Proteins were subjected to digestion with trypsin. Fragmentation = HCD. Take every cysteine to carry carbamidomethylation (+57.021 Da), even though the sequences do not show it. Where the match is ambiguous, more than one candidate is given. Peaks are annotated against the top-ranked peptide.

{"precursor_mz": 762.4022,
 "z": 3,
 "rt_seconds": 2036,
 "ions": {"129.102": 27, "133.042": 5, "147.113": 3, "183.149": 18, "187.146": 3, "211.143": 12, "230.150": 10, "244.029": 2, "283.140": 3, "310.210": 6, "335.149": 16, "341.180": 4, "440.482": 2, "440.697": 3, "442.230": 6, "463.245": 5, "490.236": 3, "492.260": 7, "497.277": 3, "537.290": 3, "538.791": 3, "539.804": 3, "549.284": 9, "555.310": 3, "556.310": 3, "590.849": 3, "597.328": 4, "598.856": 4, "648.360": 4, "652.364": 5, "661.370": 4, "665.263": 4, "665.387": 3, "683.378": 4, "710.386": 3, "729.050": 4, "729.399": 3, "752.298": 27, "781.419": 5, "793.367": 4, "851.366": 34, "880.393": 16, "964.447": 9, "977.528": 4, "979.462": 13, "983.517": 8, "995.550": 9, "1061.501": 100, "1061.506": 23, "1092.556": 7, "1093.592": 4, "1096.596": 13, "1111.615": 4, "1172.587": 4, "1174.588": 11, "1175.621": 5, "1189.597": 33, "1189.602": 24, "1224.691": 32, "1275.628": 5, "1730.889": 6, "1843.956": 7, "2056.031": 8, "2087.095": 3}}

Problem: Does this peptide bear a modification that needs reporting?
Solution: No, none to report.

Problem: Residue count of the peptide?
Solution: 20 residues.

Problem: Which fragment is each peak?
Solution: y1-H2O 129.102 | immonium C(cam) 133.042 | y1 147.113 | internal PIV 310.210 | internal PDK 341.180 | y7^2 440.697 | b4 442.230 | y3 463.245 | y8^2 490.236 | b9^2 492.260 | b10-H2O^2 539.804 | b5 555.310 | b11^2 597.328 | b6 683.378 | internal PDKLQQ 710.386 | y6 793.367 | y7 880.393 | y17-H2O^2 977.528 | y8 979.462 | b9 983.517 | y9 1092.556 | b10 1096.596 | y10-NH3 1172.587 | y10 1189.597 | y15 1730.889 | y16 1843.956 | y18 2087.095

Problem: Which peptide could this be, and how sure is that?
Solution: TPDKLQQATLPIVSNTDCRK
Reliability: secure, 99%
Competing matches: n/a